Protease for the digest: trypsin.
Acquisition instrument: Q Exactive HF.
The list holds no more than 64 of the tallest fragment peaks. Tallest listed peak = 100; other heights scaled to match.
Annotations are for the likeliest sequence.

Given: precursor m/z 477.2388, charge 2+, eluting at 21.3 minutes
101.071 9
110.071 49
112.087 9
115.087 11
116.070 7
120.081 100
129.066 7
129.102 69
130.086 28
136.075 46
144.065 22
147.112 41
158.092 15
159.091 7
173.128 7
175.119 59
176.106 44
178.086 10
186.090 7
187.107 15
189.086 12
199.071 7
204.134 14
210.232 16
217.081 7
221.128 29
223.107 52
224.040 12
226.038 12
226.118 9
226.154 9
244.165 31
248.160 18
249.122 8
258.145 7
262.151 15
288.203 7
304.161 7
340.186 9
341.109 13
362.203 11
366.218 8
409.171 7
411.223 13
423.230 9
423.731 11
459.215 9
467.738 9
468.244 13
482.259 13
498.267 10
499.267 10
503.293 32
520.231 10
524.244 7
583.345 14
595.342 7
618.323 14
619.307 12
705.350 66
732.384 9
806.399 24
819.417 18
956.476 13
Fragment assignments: y1 +R 175.119, y2 +L 288.203, y4 +SQ 503.293, y5 +D 618.323, y6 +S 705.350, y7 +T 806.399, b2 +FT 249.122, y1-NH3 158.092, a2 221.128, immonium Q 101.071, immonium R-NH3 112.087, immonium F 120.081
Top hit: FTSDSQLR [almost certain]
Modified residues: none; Formula: C40H64N12O15; Mass error: +1.7 ppm; Bond coverage: 6 of 7; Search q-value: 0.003; Observed mass: 952.463 Da